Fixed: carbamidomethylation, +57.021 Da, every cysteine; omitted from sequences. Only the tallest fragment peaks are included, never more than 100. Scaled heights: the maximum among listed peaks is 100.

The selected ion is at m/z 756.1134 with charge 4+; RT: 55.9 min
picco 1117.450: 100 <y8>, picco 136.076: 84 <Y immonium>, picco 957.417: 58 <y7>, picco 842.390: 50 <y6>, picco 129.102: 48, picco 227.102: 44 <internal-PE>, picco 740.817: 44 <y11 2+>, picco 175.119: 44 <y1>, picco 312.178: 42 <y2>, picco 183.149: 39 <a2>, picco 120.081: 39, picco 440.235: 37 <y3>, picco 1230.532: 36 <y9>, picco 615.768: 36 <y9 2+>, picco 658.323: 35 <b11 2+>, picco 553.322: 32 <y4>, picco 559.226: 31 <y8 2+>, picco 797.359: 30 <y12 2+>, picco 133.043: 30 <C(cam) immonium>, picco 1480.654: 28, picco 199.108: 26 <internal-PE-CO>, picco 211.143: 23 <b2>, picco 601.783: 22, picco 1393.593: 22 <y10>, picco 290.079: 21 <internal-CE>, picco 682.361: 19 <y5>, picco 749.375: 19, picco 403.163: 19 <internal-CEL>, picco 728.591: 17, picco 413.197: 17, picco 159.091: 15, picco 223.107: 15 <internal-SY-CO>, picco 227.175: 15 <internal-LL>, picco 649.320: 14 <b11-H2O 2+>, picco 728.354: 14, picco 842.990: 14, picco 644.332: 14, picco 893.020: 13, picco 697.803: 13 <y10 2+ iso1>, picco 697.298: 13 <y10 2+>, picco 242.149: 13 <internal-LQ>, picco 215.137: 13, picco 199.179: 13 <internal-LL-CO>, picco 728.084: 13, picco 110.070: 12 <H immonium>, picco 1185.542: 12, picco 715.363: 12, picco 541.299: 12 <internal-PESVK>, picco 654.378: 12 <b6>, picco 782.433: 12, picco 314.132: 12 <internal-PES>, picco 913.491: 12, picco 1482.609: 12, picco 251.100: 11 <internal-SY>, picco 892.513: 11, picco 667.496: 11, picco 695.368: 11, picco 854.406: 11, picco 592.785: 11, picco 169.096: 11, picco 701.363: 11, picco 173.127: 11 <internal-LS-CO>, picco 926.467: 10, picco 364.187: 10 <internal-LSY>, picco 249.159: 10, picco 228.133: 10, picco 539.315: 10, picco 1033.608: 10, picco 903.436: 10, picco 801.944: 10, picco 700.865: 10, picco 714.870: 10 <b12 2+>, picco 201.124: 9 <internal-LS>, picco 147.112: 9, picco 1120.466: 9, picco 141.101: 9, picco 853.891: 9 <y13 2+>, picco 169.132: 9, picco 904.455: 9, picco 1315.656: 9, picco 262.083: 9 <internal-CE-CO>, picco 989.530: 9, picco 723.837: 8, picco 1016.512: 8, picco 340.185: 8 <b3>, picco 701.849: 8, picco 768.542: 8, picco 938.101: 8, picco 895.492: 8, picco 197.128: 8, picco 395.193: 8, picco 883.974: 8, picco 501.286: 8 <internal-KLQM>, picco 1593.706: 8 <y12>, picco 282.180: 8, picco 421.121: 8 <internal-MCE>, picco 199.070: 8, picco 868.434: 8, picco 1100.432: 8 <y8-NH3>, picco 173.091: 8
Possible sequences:
1. LPESVKLQMCELLSYLCDCELQHR, probability 99%
PTMs: only the fixed ones | Monoisotopic mass: 3020.4228 Da | Error: +0.6 ppm | Bonds covered: 16 of 23 | Order not fixed by the main ion series: L1-P2, S4-K6, L7-E11

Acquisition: Conditions of this sample: run type: standard. The fragments were produced by HCD. Material: synthetic peptides.